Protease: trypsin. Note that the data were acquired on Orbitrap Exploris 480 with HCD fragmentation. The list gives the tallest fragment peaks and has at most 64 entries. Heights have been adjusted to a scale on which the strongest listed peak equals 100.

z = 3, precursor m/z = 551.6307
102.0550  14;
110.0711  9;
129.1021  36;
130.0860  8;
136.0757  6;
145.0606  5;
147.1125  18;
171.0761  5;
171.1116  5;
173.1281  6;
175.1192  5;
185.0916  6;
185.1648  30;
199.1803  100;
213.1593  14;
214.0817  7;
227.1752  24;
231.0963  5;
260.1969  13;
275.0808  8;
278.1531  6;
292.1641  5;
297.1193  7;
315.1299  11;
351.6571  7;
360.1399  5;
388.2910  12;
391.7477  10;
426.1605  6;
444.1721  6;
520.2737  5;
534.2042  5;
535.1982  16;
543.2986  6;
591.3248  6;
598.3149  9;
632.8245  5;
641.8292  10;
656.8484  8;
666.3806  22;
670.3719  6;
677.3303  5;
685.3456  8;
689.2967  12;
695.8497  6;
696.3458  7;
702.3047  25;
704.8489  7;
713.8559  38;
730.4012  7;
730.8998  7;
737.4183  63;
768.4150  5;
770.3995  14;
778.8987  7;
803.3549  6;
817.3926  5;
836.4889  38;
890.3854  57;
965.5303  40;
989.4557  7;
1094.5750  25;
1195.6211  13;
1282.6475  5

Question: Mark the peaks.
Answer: y1 147.1125, y2 260.1969, y3 388.2910, y5 666.3806, y6 737.4183, y7 836.4889, y8 965.5303, y9 1094.5750, y10 1195.6211, y10²⁺ 598.3149, y11 1282.6475, y11²⁺ 641.8292, y12²⁺ 685.3456, y13²⁺ 713.8559, y14²⁺ 770.3995, b2 227.1752, b8 817.3926, y1-H2O 129.1021, y1-NH3 130.0860, y11-H2O²⁺ 632.8245, y13-H2O²⁺ 704.8489, a2 199.1803, internal GS 145.0606, internal LG 171.1116, internal TE 231.0963, internal YK 292.1641, internal TEE 360.1399, internal DYKL 520.2737, Imm-E 102.0550, Imm-Y 136.0757

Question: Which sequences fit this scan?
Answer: LLGSSTEEVADYKLK
Confidence: firm, 99%